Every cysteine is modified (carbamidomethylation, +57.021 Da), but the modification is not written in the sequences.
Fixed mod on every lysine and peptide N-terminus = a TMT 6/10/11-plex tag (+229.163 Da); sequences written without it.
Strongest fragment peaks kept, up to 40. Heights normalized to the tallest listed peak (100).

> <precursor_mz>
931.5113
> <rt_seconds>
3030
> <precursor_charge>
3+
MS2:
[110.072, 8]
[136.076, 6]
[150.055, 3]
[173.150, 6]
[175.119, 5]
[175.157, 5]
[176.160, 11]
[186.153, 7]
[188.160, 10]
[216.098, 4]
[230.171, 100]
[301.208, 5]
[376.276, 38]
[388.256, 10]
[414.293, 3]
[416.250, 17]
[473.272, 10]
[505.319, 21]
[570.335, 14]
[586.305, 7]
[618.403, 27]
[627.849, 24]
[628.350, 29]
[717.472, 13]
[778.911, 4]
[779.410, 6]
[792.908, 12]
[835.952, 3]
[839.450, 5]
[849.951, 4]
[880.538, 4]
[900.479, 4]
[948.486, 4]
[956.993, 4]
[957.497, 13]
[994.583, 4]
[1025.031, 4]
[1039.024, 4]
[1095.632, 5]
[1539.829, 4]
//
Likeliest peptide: WGPPKDDGGSEITNYVLEK
Conf.: 99%
Next best: none
Mods: only the fixed ones
Error: +4.3 ppm
Bonds covered: 12 of 18
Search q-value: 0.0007
Source protein: Titin (Ttn, A2ASS6)
Protein's organism: Mus musculus
Neutral mass: 2791.512 Da
Interpreted peaks: {"y1": 376.276, "y2": 505.319, "y3": 618.403, "y4": 717.472, "y5": 880.538, "y6": 994.583, "y7": 1095.632, "b1": 416.250, "b2": 473.272, "b6^2+": 570.335, "b7^2+": 627.849, "b11^2+": 792.908, "b14^2+": 956.993, "b14-NH3^2+": 948.486, "a1": 388.256, "int TN": 216.098, "int PPKDDG": 839.450, "immonium Y": 136.076, "intact tag": 230.171, "b7^2+ 13C": 628.350}

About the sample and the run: Sample species: Mus musculus. The sample: strain: C57BL/6 background; material: tibialis anterior muscle; health: mixed: healthy and Duchenne muscular dystrophy models; time: 80 weeks of age; multiplexed genotypes: wild type, mdx, mdx52 (3 mice each); fraction: IEF fraction 39. Cleavage enzyme: trypsin. Note that the data were acquired on Q Exactive with HCD fragmentation.